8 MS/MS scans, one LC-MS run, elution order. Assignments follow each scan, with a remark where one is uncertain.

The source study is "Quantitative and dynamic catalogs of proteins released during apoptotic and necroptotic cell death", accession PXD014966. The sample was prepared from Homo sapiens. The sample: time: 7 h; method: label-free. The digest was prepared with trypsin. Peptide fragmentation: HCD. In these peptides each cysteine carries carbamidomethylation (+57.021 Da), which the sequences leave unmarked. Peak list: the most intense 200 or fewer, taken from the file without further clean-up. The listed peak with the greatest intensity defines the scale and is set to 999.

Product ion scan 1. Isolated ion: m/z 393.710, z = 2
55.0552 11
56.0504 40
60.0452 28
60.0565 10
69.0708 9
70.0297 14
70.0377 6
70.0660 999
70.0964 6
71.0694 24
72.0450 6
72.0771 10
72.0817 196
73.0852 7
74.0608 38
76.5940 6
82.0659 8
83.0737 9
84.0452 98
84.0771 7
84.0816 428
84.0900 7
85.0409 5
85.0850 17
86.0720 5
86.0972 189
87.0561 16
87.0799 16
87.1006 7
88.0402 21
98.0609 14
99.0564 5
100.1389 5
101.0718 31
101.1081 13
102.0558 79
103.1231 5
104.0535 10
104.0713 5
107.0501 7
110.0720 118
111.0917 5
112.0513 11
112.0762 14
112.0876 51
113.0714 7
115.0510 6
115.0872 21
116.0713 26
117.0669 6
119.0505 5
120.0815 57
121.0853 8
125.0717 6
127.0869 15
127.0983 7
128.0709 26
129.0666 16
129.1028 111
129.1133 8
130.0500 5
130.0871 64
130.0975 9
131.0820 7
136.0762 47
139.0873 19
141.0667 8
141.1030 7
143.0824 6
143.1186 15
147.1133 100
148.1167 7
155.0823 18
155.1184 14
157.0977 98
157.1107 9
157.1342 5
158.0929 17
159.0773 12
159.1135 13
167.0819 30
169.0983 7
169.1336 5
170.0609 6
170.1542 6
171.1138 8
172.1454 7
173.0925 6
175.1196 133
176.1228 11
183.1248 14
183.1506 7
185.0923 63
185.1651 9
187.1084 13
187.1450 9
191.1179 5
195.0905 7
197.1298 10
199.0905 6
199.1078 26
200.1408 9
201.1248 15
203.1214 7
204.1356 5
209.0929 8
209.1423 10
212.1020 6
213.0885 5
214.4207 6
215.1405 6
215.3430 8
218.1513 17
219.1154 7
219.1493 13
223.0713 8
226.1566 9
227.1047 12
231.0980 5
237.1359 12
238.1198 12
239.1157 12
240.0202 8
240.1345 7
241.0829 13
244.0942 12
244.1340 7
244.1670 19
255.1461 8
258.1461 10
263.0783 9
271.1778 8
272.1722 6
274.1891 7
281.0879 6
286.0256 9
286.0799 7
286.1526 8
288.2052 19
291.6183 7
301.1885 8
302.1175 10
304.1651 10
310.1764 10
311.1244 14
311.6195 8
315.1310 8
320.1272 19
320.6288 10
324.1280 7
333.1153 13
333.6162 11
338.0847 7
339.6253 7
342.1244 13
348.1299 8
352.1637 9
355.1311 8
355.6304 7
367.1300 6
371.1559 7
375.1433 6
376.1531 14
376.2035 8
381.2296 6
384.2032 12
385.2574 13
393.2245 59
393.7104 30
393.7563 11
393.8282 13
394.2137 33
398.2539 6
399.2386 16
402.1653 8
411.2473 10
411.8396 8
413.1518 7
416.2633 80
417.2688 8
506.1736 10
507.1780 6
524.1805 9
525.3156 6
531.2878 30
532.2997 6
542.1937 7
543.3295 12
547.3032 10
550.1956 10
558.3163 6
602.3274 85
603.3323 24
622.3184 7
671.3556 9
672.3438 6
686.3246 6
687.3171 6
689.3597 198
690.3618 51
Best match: PSADQIR
Conf.: confident
Alternatives: none in contention
Species: Homo sapiens; Observed mass: 785.405 Da
Ion assignments: S immonium 60.0452, P immonium 70.0660, P immonium 13C 71.0694, Q-NH3 immonium 84.0452, L/I immonium 86.0972, L/I immonium 13C 87.1006, D immonium 88.0402, Q immonium 101.0718, R-NH3 immonium 112.0876, R immonium 129.1133, int. SA-CO 131.0820, int. SA-H2O 141.0667, a2 157.0977, y1-H2O 157.1107, y1-NH3 158.0929, int. SA 159.0773, b2-H2O 167.0819, y1 175.1196, y1 13C 176.1228, b2 185.0923, b3-H2O 238.1198, int. DQ 244.0942, y2-NH3 271.1778, y2 288.2052, int. ADQ 315.1310, b4 371.1559, precursor++ 393.7104, y3-H2O 398.2539, y3-NH3 399.2386, int. SADQ 402.1653, y3 416.2633, y3 13C 417.2688, y4 531.2878, y5 602.3274, y5 13C 603.3323, y6-H2O 671.3556, y6 689.3597, y6 13C 690.3618

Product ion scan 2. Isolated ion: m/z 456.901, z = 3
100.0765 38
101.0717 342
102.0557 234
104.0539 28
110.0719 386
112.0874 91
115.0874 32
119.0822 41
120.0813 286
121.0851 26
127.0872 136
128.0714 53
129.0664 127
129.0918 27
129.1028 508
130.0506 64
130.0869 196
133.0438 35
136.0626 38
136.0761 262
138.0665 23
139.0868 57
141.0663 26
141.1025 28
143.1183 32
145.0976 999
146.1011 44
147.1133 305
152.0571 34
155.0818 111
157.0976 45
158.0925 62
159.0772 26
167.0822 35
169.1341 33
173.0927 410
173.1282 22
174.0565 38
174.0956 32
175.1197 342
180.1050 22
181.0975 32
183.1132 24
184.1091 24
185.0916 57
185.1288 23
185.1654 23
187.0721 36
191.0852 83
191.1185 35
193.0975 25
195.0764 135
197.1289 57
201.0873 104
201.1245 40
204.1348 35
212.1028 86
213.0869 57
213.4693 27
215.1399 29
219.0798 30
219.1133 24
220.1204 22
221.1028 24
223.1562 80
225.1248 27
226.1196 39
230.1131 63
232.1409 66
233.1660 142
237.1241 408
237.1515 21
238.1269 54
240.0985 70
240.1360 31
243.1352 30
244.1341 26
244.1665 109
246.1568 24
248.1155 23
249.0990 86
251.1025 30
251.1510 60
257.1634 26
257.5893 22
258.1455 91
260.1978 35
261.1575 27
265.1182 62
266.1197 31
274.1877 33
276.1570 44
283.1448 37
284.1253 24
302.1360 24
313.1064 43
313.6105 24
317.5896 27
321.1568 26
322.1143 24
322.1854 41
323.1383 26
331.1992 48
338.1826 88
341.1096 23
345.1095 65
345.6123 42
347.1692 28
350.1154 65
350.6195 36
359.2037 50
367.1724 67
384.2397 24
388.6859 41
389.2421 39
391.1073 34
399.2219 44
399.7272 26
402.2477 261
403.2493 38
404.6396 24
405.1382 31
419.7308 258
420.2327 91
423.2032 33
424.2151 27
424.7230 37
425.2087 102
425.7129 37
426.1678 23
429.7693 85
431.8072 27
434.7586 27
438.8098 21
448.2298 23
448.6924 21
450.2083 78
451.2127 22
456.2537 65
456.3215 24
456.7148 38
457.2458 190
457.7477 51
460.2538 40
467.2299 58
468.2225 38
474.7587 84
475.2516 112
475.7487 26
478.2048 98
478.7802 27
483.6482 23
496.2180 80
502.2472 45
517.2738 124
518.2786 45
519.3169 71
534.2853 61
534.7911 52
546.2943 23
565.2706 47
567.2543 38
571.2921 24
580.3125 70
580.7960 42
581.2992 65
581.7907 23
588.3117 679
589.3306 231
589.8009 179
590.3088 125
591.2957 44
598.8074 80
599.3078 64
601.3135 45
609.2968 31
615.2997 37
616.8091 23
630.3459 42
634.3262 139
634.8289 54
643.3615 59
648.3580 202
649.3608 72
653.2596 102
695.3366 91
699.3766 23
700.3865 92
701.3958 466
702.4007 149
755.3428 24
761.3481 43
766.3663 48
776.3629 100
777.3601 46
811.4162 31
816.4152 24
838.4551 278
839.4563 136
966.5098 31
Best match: TAETQHIADQVR
Conf.: confident
Alternatives: none in contention
Species: Homo sapiens; Observed mass: 1367.681 Da; Termini: one end was not made by the enzyme
Ion assignments: Q immonium 101.0717, E immonium 102.0557, H immonium 110.0719, R-NH3 immonium 112.0874, a2 145.0976, a2 13C 146.1011, b2-H2O 155.0818, y1-NH3 158.0925, b2 173.0927, b2 13C 174.0956, y1 175.1197, y2-NH3 257.1634, y2 274.1877, b3-H2O 284.1253, b3 302.1360, int. TQH 367.1724, y3-H2O 384.2397, y3 402.2477, y3 13C 403.2493, y7++ 419.7308, y7++ 13C 420.2327, y8-H2O++ 474.7587, y8-NH3++ 475.2516, y8-NH3++ 13C 475.7487, int. ETQH 496.2180, y4 517.2738, y4 13C 518.2786, y9++ 534.2853, y9++ 13C 534.7911, y5 588.3117, y10-H2O++ 589.8009, y10++ 598.8074, y10++ 13C 599.3078, y11++ 634.3262, y11++ 13C 634.8289, y6 701.3958, y6 13C 702.4007, y7 838.4551, y7 13C 839.4563, y8 966.5098

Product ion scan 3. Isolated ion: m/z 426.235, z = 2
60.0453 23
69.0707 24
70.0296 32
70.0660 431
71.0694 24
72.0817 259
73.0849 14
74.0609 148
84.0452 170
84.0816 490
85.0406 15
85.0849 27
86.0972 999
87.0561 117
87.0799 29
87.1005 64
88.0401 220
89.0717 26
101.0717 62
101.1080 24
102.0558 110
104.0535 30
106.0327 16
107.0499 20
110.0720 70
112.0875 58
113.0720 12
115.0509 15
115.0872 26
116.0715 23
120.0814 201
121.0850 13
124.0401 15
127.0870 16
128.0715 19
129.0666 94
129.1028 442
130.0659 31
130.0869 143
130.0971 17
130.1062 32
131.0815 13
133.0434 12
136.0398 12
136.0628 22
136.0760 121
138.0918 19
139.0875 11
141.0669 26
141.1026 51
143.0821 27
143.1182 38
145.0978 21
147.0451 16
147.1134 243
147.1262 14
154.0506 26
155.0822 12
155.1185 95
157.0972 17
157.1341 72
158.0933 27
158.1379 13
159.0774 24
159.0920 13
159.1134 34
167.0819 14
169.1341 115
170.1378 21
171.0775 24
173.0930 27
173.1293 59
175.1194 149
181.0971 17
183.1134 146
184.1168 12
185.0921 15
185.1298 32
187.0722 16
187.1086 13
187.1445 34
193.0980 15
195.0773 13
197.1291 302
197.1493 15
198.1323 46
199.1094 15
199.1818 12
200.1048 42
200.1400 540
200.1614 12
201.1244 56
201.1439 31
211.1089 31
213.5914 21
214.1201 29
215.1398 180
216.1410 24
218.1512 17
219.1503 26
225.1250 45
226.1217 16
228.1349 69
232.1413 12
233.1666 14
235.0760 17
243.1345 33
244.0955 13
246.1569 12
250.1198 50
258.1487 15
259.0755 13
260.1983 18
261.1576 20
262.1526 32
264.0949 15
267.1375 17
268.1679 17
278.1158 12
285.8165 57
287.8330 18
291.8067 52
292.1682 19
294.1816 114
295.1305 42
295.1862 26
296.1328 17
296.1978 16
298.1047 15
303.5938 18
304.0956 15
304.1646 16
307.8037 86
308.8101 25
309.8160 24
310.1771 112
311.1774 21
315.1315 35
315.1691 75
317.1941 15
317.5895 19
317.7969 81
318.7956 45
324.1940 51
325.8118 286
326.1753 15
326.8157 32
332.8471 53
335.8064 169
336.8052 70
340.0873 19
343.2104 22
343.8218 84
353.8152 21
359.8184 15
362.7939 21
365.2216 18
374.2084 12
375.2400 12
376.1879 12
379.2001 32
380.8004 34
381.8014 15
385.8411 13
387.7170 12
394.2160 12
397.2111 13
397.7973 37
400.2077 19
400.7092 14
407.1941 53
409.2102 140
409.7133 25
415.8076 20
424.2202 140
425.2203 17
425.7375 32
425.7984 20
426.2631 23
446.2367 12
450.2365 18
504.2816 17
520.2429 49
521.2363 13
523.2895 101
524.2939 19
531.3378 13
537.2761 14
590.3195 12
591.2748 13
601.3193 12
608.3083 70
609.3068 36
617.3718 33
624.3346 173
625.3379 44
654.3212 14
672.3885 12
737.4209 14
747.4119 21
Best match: NLTVNYK
Conf.: leaning
Alternatives: none in contention
Observed mass: 850.455 Da
Ion assignments: V immonium 72.0817, V immonium 13C 73.0849, T immonium 74.0609, K-NH3 immonium 84.0816, K-NH3 immonium 13C 85.0849, L/I immonium 86.0972, a1 87.0561, L/I immonium 13C 87.1005, K immonium 101.1080, y1-H2O 129.1028, y1-NH3 130.0869, Y immonium 136.0760, y1 147.1134, a2 200.1400, a2 13C 201.1439, b2-NH3 211.1089, b2 228.1349, y2-H2O 292.1682, y2 310.1771, y2 13C 311.1774, int. TVN 315.1691, y3-NH3 407.1941, y3 424.2202, y3 13C 425.2203, y4 523.2895, y4 13C 524.2939, y5 624.3346, y5 13C 625.3379, y6 737.4209

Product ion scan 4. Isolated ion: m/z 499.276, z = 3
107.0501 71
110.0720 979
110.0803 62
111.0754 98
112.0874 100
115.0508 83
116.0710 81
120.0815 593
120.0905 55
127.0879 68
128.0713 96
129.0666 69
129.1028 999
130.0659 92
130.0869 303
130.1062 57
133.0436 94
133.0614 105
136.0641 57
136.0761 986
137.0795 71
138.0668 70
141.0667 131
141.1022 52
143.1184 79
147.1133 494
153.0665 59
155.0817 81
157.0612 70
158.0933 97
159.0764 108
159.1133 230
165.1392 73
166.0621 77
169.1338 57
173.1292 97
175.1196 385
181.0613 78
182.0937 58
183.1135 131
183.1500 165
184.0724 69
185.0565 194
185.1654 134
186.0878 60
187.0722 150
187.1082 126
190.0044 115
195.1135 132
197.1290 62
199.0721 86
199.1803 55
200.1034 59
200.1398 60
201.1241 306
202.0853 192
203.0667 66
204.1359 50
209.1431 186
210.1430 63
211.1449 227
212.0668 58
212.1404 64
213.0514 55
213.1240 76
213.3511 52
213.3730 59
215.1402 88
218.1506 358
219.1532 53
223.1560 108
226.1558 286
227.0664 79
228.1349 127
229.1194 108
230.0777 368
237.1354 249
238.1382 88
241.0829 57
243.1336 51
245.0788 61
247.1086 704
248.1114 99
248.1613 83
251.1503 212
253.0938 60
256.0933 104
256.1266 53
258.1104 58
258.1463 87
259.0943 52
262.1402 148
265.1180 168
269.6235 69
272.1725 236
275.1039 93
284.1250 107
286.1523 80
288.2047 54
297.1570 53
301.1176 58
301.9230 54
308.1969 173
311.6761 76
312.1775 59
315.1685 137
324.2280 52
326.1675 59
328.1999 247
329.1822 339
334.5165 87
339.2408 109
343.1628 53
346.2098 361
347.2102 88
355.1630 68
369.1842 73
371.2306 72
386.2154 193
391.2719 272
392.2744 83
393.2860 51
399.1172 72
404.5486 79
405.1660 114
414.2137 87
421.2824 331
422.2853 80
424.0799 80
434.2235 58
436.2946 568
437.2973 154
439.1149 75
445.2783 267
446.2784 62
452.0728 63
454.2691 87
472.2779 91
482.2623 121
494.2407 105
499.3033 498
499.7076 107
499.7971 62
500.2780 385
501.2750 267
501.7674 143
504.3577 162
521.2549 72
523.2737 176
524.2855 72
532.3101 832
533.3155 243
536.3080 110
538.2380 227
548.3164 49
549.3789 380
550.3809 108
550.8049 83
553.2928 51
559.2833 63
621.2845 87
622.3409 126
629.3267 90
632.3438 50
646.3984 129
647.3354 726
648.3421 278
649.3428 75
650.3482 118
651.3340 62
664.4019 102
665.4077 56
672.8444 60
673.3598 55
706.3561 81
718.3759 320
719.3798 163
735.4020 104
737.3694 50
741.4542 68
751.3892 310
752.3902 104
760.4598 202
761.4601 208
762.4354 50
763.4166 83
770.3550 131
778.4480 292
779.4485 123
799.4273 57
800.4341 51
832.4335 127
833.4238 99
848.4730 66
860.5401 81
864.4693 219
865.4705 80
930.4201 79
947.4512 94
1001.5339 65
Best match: KPPLLN(deam)NADSVQAK
Conf.: fairly confident
Alternatives: KPPLLNN(deam)ADSVQAK, doubtful
Same sequence; the site is what is uncertain.
Species: Homo sapiens; Observed mass: 1494.806 Da
Ion assignments under the best match: y1-H2O 129.1028, y1-NH3 130.0869, y1-H2O 13C 130.1062, y1 147.1133, y2-H2O 200.1398, y2-NH3 201.1241, y2 218.1506, y2 13C 219.1532, b2 226.1558, y5-NH3++ 258.1463, int. N(deam)NA 301.1176, int. PPL 308.1969, y6-H2O++ 315.1685, int. PLL 324.2280, y3-H2O 328.1999, y3-NH3 329.1822, int. LN(deam)N 343.1628, y3 346.2098, y3 13C 347.2102, int. PPLL 421.2824, int. PPLL 13C 422.2853, b4 436.2946, b4 13C 437.2973, y4 445.2783, y4 13C 446.2784, y5 532.3101, y5 13C 533.3155, int. PPLLN(deam) 536.3080, b5 549.3789, b5 13C 550.3809, y6-H2O 629.3267, b6-H2O 646.3984, y6 647.3354, y6 13C 648.3421, y6 13C2 649.3428, int. PPLLN(deam)N 650.3482, b6 664.4019, b6 13C 665.4077, y7 718.3759, y7 13C 719.3798, b7 778.4480, b7 13C 779.4485, y9-NH3 930.4201, y9 947.4512

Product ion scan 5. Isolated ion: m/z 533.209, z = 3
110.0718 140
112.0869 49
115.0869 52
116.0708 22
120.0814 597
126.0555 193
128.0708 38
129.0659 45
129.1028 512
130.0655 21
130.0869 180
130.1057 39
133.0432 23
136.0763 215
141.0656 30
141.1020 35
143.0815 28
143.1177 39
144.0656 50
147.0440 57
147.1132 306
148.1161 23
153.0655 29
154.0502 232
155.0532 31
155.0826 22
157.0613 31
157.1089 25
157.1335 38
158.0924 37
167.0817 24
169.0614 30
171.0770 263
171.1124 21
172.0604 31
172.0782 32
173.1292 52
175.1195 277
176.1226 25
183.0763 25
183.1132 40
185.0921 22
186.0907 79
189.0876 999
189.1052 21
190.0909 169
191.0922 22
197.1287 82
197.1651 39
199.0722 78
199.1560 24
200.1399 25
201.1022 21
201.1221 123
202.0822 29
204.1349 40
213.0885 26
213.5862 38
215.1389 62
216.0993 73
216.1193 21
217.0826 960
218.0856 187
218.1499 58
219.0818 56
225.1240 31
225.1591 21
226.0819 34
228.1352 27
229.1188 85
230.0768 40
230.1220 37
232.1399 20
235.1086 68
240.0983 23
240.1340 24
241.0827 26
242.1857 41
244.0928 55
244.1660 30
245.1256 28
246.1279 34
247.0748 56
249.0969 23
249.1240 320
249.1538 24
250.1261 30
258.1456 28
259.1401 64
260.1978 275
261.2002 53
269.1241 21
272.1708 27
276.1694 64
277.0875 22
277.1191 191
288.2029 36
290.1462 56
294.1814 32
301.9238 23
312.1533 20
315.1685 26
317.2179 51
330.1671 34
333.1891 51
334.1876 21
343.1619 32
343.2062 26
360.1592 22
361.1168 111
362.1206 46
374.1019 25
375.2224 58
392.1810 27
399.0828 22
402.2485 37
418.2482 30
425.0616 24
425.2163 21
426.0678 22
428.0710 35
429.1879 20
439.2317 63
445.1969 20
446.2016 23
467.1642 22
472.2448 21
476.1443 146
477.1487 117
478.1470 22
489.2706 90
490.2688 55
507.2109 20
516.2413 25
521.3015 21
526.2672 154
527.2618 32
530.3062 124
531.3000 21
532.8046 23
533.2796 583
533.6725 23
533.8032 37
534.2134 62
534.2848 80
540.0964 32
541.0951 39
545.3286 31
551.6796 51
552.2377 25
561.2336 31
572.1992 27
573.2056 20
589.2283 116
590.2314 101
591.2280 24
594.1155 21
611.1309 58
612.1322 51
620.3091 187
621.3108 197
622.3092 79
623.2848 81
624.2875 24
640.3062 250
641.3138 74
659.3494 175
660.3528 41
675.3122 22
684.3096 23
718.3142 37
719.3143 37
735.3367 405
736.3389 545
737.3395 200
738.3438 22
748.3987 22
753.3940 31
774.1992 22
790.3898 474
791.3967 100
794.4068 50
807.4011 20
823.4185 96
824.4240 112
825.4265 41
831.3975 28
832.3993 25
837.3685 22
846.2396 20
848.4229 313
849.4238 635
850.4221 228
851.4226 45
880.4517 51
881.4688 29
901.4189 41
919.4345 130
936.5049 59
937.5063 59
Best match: NEQDAYAINSYTR with an iron(III) ion in place of three protons (+52.911 Da) (unlocalised)
Conf.: tentative
Alternatives: none in contention
Observed mass: 1596.605 Da
Ion assignments: R-NH3 immonium 112.0869, Y immonium 136.0763, y1-H2O 157.1089, y1-NH3 158.0924, y1 175.1195, y1 13C 176.1226, a2 216.0993, b2-H2O 226.0819, b2 244.0928, y2-NH3 259.1401, y2 276.1694, y3 439.2317, y4 526.2672, b4 540.0964, b5 611.1309, y5-NH3 623.2848, y5-NH3 13C 624.2875, y5 640.3062, y5 13C 641.3138, y6 753.3940, b6 774.1992, y7-NH3 807.4011, y7 824.4240, y7 13C 825.4265

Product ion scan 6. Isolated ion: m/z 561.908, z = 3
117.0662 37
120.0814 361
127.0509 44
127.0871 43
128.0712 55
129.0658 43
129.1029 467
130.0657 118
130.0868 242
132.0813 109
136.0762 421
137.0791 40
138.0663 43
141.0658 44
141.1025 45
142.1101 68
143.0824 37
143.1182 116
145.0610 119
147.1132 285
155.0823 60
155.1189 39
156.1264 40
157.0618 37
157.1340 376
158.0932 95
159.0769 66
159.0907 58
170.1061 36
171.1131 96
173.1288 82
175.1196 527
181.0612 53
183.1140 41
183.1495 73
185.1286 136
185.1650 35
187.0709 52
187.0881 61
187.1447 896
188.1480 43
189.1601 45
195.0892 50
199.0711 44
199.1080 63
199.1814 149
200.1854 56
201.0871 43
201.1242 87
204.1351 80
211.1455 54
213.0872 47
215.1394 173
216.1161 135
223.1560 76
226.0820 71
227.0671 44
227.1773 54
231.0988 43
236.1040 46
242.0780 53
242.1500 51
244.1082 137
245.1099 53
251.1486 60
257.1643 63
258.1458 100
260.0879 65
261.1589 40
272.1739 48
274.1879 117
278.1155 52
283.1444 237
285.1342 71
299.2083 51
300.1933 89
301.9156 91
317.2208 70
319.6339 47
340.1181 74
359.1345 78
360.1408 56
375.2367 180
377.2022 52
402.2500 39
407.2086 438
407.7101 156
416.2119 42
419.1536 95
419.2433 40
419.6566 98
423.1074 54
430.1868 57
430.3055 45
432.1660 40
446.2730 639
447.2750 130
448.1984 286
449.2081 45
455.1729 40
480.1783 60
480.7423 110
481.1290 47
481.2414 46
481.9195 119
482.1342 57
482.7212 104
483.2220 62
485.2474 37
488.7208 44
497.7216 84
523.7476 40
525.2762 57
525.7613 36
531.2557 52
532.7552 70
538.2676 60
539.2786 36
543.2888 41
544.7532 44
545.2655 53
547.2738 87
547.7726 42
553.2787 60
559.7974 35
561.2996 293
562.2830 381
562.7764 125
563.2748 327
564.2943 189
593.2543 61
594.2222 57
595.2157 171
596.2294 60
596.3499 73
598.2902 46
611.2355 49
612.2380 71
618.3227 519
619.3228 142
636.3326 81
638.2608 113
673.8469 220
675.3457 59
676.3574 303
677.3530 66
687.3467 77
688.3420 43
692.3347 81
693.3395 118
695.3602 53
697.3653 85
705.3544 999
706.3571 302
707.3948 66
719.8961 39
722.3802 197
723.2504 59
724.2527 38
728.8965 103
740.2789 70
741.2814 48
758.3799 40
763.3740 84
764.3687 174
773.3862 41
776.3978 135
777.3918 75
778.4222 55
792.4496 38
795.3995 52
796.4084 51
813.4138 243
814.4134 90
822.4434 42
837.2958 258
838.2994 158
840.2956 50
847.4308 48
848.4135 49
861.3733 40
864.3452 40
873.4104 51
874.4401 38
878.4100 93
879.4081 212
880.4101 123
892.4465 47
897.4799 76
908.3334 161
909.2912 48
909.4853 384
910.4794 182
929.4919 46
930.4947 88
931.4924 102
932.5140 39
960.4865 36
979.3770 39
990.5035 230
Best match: ALQDLENAASGDATVR, carrying an iron(III) ion in place of three protons (+52.911 Da) at an undetermined site
Conf.: fairly confident
Alternatives: none in contention
Species: Homo sapiens; Observed mass: 1682.702 Da
Ion assignments: a2 157.1340, y1-NH3 158.0932, y1 175.1196, b2 185.1286, int. SGD-H2O 242.0780, y2-NH3 257.1643, int. SGD 260.0879, y2 274.1879, y3 375.2367, y4 446.2730, y4 13C 447.2750, b4 481.1290, y5-H2O 543.2888, y6 618.3227, y6 13C 619.3228, y7-H2O 687.3467, y7 705.3544, y7 13C 706.3571, b6 723.2504, b6 13C 724.2527, y8-H2O 758.3799, y8 776.3978, b7 837.2958, b7 13C 838.2994, y9 847.4308, b8 908.3334, b9 979.3770

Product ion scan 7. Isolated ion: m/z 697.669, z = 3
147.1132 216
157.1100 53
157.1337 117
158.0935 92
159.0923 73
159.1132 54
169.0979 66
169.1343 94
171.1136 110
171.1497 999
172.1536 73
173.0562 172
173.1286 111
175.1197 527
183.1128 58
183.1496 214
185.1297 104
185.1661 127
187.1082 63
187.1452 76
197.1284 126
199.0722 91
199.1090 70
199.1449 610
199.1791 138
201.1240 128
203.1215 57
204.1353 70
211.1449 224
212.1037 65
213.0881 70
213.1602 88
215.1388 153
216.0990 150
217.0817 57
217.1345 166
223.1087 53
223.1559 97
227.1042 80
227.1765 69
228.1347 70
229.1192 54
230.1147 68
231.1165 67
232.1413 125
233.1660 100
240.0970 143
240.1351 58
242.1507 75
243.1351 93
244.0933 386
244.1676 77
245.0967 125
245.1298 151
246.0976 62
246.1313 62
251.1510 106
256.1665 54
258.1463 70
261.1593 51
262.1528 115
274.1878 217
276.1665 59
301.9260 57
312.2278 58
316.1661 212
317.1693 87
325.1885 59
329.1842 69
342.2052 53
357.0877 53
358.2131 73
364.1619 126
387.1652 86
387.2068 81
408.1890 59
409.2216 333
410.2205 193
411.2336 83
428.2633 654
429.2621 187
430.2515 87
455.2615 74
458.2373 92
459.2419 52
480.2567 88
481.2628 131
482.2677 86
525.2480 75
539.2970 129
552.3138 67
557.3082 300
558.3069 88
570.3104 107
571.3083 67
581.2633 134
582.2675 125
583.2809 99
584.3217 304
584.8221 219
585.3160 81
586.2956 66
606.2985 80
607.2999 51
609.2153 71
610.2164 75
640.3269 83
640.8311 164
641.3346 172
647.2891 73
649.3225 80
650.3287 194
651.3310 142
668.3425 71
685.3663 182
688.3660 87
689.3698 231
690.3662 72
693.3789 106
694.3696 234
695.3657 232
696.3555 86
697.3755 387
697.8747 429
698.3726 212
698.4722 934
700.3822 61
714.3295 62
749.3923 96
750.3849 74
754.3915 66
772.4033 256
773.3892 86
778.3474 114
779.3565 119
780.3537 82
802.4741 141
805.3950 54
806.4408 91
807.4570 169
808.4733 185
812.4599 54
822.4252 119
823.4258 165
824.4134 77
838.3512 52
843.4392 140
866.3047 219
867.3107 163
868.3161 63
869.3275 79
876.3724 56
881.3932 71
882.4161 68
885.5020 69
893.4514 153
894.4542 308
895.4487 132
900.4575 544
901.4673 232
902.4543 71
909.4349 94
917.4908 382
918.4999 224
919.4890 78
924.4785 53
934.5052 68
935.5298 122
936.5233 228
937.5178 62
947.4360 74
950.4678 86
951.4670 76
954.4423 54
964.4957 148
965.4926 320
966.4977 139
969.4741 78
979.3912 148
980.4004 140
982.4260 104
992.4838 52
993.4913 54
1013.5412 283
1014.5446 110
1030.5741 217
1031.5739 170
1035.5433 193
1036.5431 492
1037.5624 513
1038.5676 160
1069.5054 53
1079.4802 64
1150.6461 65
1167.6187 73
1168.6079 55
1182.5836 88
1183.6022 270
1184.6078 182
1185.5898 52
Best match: VVIEDEQLVLGASQEPVGR and an iron(III) ion in place of three protons (+52.911 Da), position not fixed by the fragments
Conf.: fairly confident
Alternatives: none in contention
Species: Homo sapiens; Observed mass: 2089.985 Da
Ion assignments: y1-H2O 157.1100, y1-NH3 158.0935, a2 171.1497, a2 13C 172.1536, y1 175.1197, b2 199.1449, int. GAS 216.0990, y2 232.1413, int. LGA 242.1507, b3 312.2278, int. LGAS 329.1842, y4-NH3 411.2336, y4 428.2633, y5-H2O 539.2970, y5 557.3082, y5 13C 558.3069, b5 609.2153, y6-NH3 668.3425, y6 685.3663, y7-H2O 754.3915, y7 772.4033, y8 843.4392, y16-H2O++ 881.3932, y9 900.4575, y9 13C 901.4673, b8 979.3912, b8 13C 980.4004, y10 1013.5412, y10 13C 1014.5446

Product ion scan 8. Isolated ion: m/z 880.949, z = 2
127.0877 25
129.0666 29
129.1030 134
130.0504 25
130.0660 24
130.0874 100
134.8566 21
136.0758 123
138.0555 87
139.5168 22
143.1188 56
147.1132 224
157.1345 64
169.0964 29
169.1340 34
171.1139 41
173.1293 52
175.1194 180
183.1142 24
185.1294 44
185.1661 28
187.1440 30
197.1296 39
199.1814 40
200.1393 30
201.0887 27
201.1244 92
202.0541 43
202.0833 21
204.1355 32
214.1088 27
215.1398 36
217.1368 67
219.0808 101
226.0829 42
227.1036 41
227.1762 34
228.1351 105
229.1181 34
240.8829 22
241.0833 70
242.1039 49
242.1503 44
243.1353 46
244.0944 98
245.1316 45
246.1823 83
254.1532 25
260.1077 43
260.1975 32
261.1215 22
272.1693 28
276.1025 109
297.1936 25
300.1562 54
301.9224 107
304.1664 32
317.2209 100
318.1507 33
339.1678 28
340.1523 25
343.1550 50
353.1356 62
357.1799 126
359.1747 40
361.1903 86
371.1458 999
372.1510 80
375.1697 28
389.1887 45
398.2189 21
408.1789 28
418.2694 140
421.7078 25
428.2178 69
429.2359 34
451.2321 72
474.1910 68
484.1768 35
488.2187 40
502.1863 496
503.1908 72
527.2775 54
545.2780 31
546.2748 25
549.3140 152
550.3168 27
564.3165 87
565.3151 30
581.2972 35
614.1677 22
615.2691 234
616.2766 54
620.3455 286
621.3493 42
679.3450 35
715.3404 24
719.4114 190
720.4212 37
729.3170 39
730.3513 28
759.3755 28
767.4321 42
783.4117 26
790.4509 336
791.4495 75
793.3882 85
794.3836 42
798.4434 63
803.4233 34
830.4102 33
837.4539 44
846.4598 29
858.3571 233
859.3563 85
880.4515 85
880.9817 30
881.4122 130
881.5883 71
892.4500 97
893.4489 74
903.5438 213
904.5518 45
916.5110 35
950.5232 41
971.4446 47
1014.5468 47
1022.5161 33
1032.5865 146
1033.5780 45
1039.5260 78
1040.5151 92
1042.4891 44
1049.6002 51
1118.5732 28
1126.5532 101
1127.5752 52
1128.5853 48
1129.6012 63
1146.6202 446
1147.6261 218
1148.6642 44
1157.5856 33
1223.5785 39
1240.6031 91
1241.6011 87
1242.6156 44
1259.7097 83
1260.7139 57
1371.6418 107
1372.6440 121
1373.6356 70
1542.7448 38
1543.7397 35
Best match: unassigned
Observed mass: 1759.883 Da